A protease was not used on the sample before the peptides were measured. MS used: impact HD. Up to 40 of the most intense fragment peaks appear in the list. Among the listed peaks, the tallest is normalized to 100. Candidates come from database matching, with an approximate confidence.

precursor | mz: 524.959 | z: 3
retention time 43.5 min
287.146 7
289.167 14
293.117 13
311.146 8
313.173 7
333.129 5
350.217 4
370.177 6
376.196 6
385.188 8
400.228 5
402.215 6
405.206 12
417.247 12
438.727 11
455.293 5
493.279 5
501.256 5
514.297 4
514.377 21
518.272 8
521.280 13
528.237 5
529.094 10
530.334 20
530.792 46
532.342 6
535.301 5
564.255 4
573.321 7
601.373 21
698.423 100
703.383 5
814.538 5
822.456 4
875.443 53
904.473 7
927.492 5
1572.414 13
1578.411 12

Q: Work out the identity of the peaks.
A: {"417.247": "y3 +IRE", "530.334": "y4 +L", "601.373": "y5 +A", "698.423": "y6 +P", "927.492": "y9 +GGD", "518.272": "b4", "703.383": "b6 +KG", "875.443": "b8 +GD", "287.146": "b2-NH3"}

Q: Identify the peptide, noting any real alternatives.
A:
- FRVDKGGDPALIRE - 0.99

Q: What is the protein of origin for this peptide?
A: Serine--tRNA ligase, cytoplasmic (Cadr_000010851, A0A5N4DTB6), residues 8 to 21.